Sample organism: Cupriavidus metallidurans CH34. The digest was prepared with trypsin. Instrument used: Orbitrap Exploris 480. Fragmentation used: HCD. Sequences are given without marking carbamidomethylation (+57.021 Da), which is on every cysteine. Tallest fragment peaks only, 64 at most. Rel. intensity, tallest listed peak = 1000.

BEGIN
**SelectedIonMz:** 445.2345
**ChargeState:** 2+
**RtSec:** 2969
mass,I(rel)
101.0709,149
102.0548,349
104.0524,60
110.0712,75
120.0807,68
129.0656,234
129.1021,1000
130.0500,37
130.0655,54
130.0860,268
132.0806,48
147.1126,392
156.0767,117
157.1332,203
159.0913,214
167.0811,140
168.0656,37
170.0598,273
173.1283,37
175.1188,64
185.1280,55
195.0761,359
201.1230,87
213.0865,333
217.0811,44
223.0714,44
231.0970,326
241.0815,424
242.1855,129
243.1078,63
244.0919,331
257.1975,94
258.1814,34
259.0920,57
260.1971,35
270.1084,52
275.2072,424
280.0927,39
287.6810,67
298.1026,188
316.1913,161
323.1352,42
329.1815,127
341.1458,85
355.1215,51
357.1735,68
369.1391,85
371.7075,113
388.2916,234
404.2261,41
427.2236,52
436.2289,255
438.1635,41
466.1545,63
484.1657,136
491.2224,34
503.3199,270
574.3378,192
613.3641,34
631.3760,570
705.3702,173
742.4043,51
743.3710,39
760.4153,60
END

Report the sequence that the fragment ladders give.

A neutral mass of 888.454 Da follows from the precursor at m/z 445.2345 with charge 2+.

The y ladder begins at 19.018 (water plus a proton) and is read from the C-terminus:
y1 147.1126: +128.0948 = K
y2 275.2072: +128.0946 = K
y3 388.2916: +113.0844 = L/I
y4 503.3199: +115.0283 = D
y? 631.3760: +128.0561 = a gap that could be Q, or A + G
y? 760.4153: +129.0393 = E
Last y ion to MH+: 129.05 = E

What the steps support is EE{128.0561}DLKK; they leave the rest open. L = Leu or Ile.

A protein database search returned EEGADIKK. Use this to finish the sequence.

GA weighs 128.059, for the gap of 128.0561.
Calculated mass 888.455 Da; observed 888.454 Da.

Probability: 99%
What each peak is:
147.1126 y1+
275.2072 y2+
388.2916 y3+
503.3199 y4+
287.6810 y5++
631.3760 y6+
316.1913 y6++
760.4153 y7+
259.0920 b2+
129.1021 y1-H2O+
130.0860 y1-NH3+
257.1975 y2-H2O+
258.1814 y2-NH3+
613.3641 y6-H2O+
742.4043 y7-H2O+
371.7075 y7-H2O++
241.0815 b2-H2O+
298.1026 b3-H2O+
369.1391 b4-H2O+
484.1657 b5-H2O+
102.0548 a1+
231.0970 a2+
436.2289 precursor-H2O++
101.0709 internal GA-CO
129.0656 internal GA
242.1855 internal IK
244.0919 internal GAD
357.1735 internal GADI